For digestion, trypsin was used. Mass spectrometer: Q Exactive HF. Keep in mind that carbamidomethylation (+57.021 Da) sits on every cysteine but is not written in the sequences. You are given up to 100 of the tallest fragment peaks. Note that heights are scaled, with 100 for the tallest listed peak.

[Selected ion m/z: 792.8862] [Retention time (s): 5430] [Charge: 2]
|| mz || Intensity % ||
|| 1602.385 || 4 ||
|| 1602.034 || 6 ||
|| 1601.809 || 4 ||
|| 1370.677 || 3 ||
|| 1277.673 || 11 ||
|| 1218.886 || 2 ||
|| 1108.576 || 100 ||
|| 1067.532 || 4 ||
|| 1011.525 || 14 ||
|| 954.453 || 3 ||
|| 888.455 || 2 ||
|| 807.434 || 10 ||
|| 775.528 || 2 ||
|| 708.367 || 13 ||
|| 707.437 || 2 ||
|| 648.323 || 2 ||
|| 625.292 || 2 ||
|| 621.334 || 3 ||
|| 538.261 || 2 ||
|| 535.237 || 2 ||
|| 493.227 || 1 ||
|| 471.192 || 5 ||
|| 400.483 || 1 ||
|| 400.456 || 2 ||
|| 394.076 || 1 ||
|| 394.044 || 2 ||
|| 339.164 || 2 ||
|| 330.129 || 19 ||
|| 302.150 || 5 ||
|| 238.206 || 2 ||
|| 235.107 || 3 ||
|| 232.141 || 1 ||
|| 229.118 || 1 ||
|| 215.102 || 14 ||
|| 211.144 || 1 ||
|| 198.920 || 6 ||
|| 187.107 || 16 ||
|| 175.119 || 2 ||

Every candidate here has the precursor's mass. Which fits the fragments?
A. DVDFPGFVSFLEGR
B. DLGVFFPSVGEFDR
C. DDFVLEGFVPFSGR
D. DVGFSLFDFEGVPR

Choice A (DVDFPGFVSFLEGR). Looking at matched b and y ions, we get 10 for A, 2 for B, 3 for C and 3 for D.

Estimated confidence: 99%
Annotation: 175.12 = y1 | 187.11 = a2 | 215.10 = b2 | 232.14 = y2 | 235.11 = internal SF | 302.15 = internal FPG | 330.13 = b3 | 621.33 = y5 | 708.37 = y6 | 807.43 = y7 | 1011.53 = y9 | 1108.58 = y10 | 1370.68 = y12
Apparently also in the isolation window: LYEELLNQVPILESLSAYER/3 at m/z 793.75, with 535.24 = b4 | 538.26 = y4 | 625.29 = y5 | 648.32 = b5 | 954.45 = y8 | 1067.53 = y9 | 1277.67 = y11